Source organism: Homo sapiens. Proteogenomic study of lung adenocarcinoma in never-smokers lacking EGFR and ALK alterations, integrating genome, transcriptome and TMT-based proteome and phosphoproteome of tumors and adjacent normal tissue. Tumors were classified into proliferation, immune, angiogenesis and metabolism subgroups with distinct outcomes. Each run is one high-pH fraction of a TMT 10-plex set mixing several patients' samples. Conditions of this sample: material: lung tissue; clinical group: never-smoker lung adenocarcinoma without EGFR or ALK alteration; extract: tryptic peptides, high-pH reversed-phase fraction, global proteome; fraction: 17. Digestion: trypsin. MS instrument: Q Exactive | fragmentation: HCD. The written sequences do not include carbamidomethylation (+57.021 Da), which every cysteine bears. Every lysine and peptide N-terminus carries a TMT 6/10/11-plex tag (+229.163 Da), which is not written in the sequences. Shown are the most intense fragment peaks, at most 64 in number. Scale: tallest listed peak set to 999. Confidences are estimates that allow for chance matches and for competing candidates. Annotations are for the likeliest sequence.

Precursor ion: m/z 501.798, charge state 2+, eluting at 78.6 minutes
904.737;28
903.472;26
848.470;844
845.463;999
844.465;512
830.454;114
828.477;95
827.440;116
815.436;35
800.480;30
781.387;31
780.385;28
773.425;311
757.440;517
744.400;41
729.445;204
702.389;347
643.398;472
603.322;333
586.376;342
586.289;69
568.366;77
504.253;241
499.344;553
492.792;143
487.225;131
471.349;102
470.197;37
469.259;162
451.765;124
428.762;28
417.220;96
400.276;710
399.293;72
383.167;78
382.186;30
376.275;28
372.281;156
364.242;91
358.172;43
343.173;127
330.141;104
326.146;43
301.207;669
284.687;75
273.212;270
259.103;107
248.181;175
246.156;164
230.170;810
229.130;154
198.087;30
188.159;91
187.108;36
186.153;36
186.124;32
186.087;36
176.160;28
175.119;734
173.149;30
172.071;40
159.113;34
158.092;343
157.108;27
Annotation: 175.119 -> y_1 +R | 246.156 -> y_2 +A | 417.220 -> y_4 +GN | 504.253 -> y_5 +S | 603.322 -> y_6 +V | 702.389 -> y_7 +V | 301.207 -> b_1 +A | 400.276 -> b_2 +V | 499.344 -> b_3 +V | 586.376 -> b_4 +S | 643.398 -> b_5 +G | 757.440 -> b_6 +N | 828.477 -> b_7 +A | 157.108 -> y_1-H2O | 158.092 -> y_1-NH3 | 229.130 -> y_2-NH3 | 343.173 -> y_3-NH3 | 487.225 -> y_5-NH3 | 586.289 -> y_6-NH3 | 568.366 -> b_4-H2O | 273.212 -> a_1 | 372.281 -> a_2 | 471.349 -> a_3 | 729.445 -> a_6 | 800.480 -> a_7 | 492.792 -> precursor-H2O++ | 159.113 -> int. VS-CO | 172.071 -> int. GN | 186.087 -> int. NA | 187.108 -> int. VS | 259.103 -> int. SGN | 330.141 -> int. SGNA | 358.172 -> int. VSGN | 230.170 -> tag ion
Call: AVVSGNAR - 0.99
Modifications: only the fixed ones | Elemental formula: C39[13C]4H76N13[15N]O13 | Theoretical neutral mass: 1001.5821 Da | Intensity explained: 66% | Protein match: Nucleolar protein 11 (NOL11, Q9H8H0) | Protein's organism: Homo sapiens | Neutral mass: 1001.581 Da | Order not fixed by the main ion series: none